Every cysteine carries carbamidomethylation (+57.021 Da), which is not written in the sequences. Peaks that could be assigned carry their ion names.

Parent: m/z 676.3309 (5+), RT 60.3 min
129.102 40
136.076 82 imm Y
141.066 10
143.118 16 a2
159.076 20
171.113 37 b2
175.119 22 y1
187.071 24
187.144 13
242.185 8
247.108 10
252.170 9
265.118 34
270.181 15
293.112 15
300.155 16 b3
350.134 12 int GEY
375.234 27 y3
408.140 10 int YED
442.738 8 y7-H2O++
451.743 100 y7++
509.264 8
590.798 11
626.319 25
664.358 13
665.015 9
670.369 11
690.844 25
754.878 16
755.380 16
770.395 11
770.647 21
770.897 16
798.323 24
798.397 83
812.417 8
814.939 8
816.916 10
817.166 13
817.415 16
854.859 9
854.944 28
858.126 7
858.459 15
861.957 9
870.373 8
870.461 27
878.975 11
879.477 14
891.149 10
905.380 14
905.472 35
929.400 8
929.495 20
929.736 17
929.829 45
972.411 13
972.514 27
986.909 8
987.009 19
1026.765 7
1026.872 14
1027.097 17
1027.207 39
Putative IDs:
1. LGEYEDVSRVEKYTISQEAYDQRQDTVR (prob. 90%)
PTMs: none; Chemical formula: C144H225N41O53; Calculated monoisotopic mass: 3376.6171 Da; Explained intensity: 26%; From protein: Tubulin-folding cofactor B (TBCB, Q99426); Observed mass: 3376.618 Da

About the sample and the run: The sample under study is from Homo sapiens. Sample conditions: clinical group: histologically normal; time: adult; material: frontal cortex; extract: basic reversed-phase peptide fractionation; method: basic reversed-phase fractionation, LTQ Orbitrap Elite; fraction: 23. Digest: trypsin. The experiment used HCD for fragmentation.